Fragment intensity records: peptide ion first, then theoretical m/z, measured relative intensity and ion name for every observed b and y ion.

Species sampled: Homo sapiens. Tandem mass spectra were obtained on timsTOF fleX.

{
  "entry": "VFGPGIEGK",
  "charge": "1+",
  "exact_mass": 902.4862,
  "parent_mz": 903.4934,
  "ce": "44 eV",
  "ions": [[333.177, 73, "y3"], [446.261, 36, "y4"], [571.324, 48, "b6"], [600.335, 100, "y6"], [657.357, 50, "y7"], [700.366, 88, "b7"], [757.388, 8, "b8"], [804.425, 45, "y8"]]
}

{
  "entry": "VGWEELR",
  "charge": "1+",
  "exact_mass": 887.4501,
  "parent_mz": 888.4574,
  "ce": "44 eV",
  "ions": [[343.176, 100, "b3"], [417.246, 55, "y3"], [601.262, 72, "b5"], [732.367, 28, "y5"], [789.389, 45, "y6"]]
}

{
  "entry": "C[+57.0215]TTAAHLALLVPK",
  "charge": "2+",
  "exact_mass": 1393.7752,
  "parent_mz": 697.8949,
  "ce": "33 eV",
  "ions": [[244.166, 56, "y2"], [343.234, 59, "y3"], [505.208, 38, "b5"], [640.439, 50, "y6"], [642.266, 100, "b6"], [753.523, 43, "y7"], [755.350, 20, "b7"], [826.388, 39, "b8"], [890.582, 70, "y8"], [939.472, 8, "b9"], [961.619, 29, "y9"], [1052.556, 54, "b10"], [1133.704, 50, "y11"], [1151.624, 47, "b11"], [1234.752, 9, "y12"]]
}

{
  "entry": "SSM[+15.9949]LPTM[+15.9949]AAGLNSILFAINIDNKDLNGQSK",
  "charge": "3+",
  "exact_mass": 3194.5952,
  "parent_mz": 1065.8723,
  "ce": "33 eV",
  "ions": [[419.225, 49, "y4"], [533.268, 100, "y5"], [646.352, 51, "y6"], [761.379, 51, "y7"], [1275.633, 85, "b24(2+)"], [1332.687, 21, "y25(2+)"], [1389.196, 36, "b26(2+)"]]
}

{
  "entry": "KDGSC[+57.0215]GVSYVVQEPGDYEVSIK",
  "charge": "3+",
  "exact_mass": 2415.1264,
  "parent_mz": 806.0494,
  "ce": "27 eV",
  "ions": [[347.229, 28, "y3"], [504.256, 100, "y9(2+)"], [527.237, 40, "b10(2+)"], [568.777, 19, "y10(2+)"], [575.340, 20, "y5"], [576.771, 54, "b11(2+)"], [632.806, 32, "y11(2+)"], [640.801, 62, "b12(2+)"], [682.341, 29, "y12(2+)"], [704.303, 16, "b7"], [705.322, 96, "b13(2+)"], [738.403, 10, "y6"], [782.359, 46, "b15(2+)"], [791.335, 19, "b8"], [856.923, 39, "y15(2+)"], [910.452, 24, "y8"], [921.404, 3, "b17(2+)"], [934.967, 23, "y17(2+)"], [954.399, 14, "b9"], [985.925, 28, "b18(2+)"], [1007.504, 76, "y9"], [1035.460, 12, "b19(2+)"], [1053.467, 21, "b10"], [1136.547, 4, "y10"], [1152.535, 18, "b11"], [1264.606, 20, "y11"], [1280.594, 14, "b12"], [1363.674, 7, "y12"], [1409.637, 12, "b13"]]
}

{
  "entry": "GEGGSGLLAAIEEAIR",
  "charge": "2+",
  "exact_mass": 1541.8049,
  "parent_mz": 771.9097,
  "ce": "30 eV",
  "ions": [[558.252, 58, "b7"], [617.325, 97, "y5"], [801.446, 36, "y7"], [813.410, 43, "b10"], [872.484, 100, "y8"], [985.568, 100, "y9"], [1055.537, 72, "b12"]]
}

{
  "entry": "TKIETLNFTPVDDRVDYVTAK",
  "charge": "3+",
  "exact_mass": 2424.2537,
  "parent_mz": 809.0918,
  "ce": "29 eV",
  "ions": [[230.150, 38, "b2"], [533.780, 100, "y9(2+)"], [640.828, 51, "y11(2+)"], [689.354, 48, "y12(2+)"], [922.973, 32, "b16(2+)"], [926.976, 37, "y16(2+)"], [977.499, 50, "y17(2+)"], [1042.021, 29, "y18(2+)"], [1098.563, 81, "y19(2+)"], [1359.715, 35, "b12"]]
}